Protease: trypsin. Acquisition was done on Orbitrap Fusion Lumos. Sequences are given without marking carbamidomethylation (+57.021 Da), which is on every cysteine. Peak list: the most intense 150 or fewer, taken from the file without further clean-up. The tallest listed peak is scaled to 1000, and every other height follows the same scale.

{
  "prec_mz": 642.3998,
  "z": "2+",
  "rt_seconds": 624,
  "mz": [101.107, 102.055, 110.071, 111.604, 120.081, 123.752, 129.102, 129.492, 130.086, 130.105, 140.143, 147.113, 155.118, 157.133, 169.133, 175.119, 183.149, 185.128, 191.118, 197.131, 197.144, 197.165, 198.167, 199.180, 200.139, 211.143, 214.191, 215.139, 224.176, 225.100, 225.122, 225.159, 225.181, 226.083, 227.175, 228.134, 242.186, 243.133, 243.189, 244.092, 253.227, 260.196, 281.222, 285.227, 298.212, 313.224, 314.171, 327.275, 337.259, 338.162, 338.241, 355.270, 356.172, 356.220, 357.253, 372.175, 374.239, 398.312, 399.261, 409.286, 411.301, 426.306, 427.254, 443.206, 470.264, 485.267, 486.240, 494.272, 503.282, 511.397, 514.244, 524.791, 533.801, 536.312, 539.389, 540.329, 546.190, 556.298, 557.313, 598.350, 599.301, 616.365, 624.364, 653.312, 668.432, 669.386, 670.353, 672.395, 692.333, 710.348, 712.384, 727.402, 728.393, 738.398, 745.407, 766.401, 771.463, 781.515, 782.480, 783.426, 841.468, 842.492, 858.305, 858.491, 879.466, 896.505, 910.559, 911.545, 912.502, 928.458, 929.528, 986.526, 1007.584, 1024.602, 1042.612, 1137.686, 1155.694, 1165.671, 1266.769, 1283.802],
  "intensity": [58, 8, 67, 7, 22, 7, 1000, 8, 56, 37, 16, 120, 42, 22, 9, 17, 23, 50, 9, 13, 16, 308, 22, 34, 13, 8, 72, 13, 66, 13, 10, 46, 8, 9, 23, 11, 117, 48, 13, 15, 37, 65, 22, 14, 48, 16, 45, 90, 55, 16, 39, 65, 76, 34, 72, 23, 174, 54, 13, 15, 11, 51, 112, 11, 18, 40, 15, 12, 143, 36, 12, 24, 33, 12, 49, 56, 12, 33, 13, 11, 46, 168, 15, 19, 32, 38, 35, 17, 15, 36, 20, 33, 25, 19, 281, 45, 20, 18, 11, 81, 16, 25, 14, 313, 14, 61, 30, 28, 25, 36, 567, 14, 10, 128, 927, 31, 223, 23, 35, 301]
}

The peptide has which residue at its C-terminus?
K = lysine.

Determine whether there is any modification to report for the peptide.
No modification to report.

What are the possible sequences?
#1 KILAIELENLK	0.99

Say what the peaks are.
y1 147.113 | y2 260.196 | y3 374.239 | y4 503.282 | y5 616.365 | y6 745.407 | y7 858.491 | y8 929.528 | y9 1042.612 | y10 1155.694 | b2 242.186 | b3 355.270 | b4 426.306 | b5 539.389 | b6 668.432 | b7 781.515 | b8 910.559 | b9 1024.602 | b10 1137.686 | y1-H2O 129.102 | y1-NH3 130.086 | y4-H2O 485.267 | y5-H2O 598.350 | y6-H2O 727.402 | y7-NH3 841.468 | y8-NH3 912.502 | b2-H2O 224.176 | b2-NH3 225.159 | b3-H2O 337.259 | b3-NH3 338.241 | b9-NH3 1007.584 | a1 101.107 | a2 214.191 | a3 327.275 | a4 398.312 | a5 511.397 | LA-CO internal 157.133 | LA internal 185.128 | IL-CO internal 199.180 | NL-CO internal 200.139 | IE-CO internal 215.139 | IE-H2O internal 225.122 | EN-H2O internal 226.083 | IL internal 227.175 | NL internal 228.134 | IE internal 243.133 | EN internal 244.092 | ILA internal 298.212 | AIE internal 314.171 | IEL internal 356.220 | ELE internal 372.175 | LAIE internal 427.254 | imm(E) 102.055 | y1-H2O M+1 130.105 | b2 M+1 243.189

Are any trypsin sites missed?
1 skipped, after K1.